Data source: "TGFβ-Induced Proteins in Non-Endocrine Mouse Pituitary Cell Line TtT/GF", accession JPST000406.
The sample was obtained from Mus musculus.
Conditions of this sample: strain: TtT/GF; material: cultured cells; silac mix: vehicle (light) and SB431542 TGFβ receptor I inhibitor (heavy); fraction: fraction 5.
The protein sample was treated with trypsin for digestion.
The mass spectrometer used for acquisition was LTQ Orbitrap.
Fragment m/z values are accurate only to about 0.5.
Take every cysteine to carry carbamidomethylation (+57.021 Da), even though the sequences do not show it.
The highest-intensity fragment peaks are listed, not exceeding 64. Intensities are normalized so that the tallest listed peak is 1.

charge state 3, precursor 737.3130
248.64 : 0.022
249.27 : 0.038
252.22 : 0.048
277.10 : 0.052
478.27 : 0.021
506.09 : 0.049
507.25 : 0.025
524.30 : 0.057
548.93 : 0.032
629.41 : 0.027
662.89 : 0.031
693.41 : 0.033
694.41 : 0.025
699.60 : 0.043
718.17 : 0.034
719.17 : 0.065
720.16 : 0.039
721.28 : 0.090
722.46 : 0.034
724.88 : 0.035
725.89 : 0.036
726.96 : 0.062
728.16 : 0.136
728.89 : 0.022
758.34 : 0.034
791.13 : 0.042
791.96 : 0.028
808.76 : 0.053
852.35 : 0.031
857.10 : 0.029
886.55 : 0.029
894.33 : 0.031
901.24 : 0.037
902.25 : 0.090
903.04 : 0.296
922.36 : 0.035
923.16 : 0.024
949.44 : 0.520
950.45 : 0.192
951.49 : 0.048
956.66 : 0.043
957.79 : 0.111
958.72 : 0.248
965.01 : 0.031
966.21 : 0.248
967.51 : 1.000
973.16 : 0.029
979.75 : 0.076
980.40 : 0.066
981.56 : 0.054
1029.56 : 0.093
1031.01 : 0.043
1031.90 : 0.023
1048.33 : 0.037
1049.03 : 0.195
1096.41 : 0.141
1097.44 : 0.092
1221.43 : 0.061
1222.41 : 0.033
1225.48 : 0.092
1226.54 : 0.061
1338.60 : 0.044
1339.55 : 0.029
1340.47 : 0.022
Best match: IYEGMMHSSCQQEMMDVK[Label:13C(6)] 99%
Modified residues: a heavy SILAC label on K18
Elemental formula: C83[13C]6H142N24O31S5
Explained intensity: 54%
Cleavages seen: 11 of 17
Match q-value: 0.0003
From protein: Acyl-protein thioesterase 1 (Lypla1, P97823)
Location: 202-219
Organism: Mus musculus
Order not shown by the fragments: G4-M5, M6-S8, S9-Q11
Assignments: 252.22: y2 +VK[Label:13C(6)]; 629.41: y5 +MMD; 758.34: y6 +E; 886.55: y7 +Q; 808.76: y13++; 903.04: y15++ +GM; 967.51: y16++ +E; 1049.03: y17++ +Y; 277.10: b2 +IY; 949.44: b8; 662.89: b11++ +SCQ; 726.96: b12++ +Q; 922.36: b15++ +EMM; 1029.56: b17++ +DV; 958.72: y16-H2O++ or y16-NH3++; 950.45: b8 isotope